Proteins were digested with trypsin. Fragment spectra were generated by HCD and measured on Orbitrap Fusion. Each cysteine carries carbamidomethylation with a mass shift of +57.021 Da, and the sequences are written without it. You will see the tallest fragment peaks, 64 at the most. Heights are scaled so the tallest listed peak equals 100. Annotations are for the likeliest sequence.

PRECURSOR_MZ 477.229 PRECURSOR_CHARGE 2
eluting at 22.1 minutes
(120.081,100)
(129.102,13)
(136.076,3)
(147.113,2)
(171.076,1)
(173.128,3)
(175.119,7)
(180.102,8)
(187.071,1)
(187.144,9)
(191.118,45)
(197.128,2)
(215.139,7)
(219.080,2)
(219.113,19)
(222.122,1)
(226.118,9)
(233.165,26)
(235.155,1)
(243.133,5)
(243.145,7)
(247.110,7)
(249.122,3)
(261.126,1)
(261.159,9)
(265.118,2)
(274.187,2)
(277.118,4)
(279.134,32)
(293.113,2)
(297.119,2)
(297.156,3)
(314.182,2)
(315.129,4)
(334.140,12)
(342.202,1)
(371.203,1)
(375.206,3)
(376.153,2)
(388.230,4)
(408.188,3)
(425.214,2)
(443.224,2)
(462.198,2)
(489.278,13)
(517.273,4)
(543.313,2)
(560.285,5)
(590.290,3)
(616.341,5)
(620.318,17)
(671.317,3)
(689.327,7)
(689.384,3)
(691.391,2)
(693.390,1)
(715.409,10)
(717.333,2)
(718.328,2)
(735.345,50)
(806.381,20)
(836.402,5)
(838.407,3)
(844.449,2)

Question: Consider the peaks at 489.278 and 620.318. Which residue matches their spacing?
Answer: Delta = 131.040; match: methionine (M) (residue mass 131.040).

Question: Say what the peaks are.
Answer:
175.119  y1
274.187  y2
388.230  y3
489.278  y4
620.318  y5
735.345  y6
806.381  y7
219.113  b2
334.140  b3
371.203  y3-NH3
717.333  y6-H2O
191.118  a2
187.071  int. AD
120.081  imm. F

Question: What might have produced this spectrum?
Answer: FADMTNVR
Reliability: very strong
Alternative assignments: none close

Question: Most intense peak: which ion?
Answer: m/z 120.081: imm. F, the immonium ion of phenylalanine.